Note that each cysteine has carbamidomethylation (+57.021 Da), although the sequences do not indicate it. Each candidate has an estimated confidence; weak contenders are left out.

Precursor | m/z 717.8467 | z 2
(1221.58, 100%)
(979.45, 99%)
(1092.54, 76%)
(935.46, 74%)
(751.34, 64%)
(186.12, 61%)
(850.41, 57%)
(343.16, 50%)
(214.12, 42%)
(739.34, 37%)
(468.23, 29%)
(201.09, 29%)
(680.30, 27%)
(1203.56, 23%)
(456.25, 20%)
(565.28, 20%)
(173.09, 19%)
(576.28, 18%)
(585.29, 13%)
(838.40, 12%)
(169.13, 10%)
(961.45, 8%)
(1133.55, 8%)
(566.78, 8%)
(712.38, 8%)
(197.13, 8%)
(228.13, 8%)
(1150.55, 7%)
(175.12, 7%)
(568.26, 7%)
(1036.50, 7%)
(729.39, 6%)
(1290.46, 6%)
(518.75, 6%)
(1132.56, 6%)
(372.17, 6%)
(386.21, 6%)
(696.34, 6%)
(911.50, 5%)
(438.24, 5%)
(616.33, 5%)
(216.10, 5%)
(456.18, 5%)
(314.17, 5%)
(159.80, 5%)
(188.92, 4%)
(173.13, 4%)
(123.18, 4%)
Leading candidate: NVEIEVADFNER - confident
Modifications: none | Elemental formula: C61H95N17O23 | Monoisotopic mass: 1433.6787 Da | Mass error: +0.1 ppm | Intensity explained: 65% | Cleavages seen: 8 of 11 | Neutral mass: 1433.679 Da | Termini: one end was not made by the enzyme
Assignments:
- 175.12: y1
- 186.12: a2
- 214.12: b2
- 343.16: b3
- 438.24: b4-H2O
- 456.25: b4
- 565.28: y4
- 568.26: b5-NH3
- 585.29: b5
- 680.30: y5
- 751.34: y6
- 850.41: y7
- 961.45: y8-H2O
- 979.45: y8
- 1092.54: y9
- 1203.56: y10-H2O
- 1221.58: y10

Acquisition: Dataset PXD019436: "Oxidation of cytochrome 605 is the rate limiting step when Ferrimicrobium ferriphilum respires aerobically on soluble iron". The origin of the sample is Ferrimicrobium acidiphilum DSM 19497. Proteolysis: trypsin. Peptides were fragmented with HCD and the spectra were recorded on Orbitrap Fusion.